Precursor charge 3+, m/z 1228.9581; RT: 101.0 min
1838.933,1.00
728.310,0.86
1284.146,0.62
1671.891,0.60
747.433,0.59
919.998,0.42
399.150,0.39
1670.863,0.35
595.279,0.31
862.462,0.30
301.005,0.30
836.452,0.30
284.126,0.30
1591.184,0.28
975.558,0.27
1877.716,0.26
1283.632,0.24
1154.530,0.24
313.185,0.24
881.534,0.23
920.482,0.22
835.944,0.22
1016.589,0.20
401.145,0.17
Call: GSITSVQAIYVPADDLTDPAPATAFAHLDATTVLSR (confidence 0.60)
Observed mass: 3683.852 Da
Peak identities:
- 747.433: y7
- 862.462: y8 +D
- 975.558: y9 +L
- 1670.863: y16
- 835.944: y16^2
- 919.998: y18^2 +PA
- 1283.632: y25^2
- 284.126: int PAD
- 313.185: int QAI
- 399.150: int PADD
- 836.452: y16^2 13C

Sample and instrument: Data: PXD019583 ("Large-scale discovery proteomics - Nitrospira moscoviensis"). The sample derives from Nitrospira moscoviensis. Deep discovery proteomics of the nitrite-oxidizing bacterium Nitrospira moscoviensis grown on nitrite in a membrane bioreactor, to confirm expression of a genome-scale metabolic model. A soluble/whole-cell protein digest was split into 8 high pH reversed-phase fractions, and a membrane protein fraction was digested with five protease schemes; each was injected in duplicate. Sample conditions: run type: fraction series; strain: M-1; genome: NZ_CP011801.1; material: cells; medium: NOB mineral salts medium with nitrite; setting: membrane bioreactor, steady state; extract: soluble protein fraction, high pH reversed-phase fractionated; fraction: high pH fraction 2. The proteins underwent trypsin digestion. Mass spectrometer: Q Exactive.